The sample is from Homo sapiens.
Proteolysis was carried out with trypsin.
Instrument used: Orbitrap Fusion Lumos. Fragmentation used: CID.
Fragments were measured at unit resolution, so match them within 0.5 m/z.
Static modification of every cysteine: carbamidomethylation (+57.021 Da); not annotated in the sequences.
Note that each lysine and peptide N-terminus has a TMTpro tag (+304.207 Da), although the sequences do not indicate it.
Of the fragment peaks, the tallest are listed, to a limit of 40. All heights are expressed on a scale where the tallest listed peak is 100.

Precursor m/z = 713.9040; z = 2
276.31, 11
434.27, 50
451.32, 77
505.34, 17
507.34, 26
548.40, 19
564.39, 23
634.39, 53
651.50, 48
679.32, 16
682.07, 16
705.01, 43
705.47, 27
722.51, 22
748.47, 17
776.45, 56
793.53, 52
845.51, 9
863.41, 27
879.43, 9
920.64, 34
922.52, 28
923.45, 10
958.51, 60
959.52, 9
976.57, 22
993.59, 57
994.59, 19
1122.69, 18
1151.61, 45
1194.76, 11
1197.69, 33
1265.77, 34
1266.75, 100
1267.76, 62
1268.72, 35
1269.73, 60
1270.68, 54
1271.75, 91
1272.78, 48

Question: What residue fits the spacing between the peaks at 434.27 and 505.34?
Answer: Subtraction gives 71.07, which matches the residue mass of alanine (A) (71.04).

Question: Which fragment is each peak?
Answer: 451.32: y1 +K | 548.40: y2 +P | 722.51: y4 +SS | 793.53: y5 +A | 922.52: y6 +E | 993.59: y7 +A | 434.27: b1 +E | 505.34: b2 +A | 634.39: b3 +E | 879.43: b6 +ASS | 958.51: b7-H2O | 976.57: b7 or y7-NH3 | 705.01: precursor-H2O(2+) | 923.45: y6 13C | 959.52: b7-H2O 13C | 994.59: y7 13C

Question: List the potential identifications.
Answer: EAEASSPK
P(correct): 0.99

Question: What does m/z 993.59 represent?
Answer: Assignment for m/z 993.59: y7, i.e. the last 7 residues (AEASSPK), charge 1+.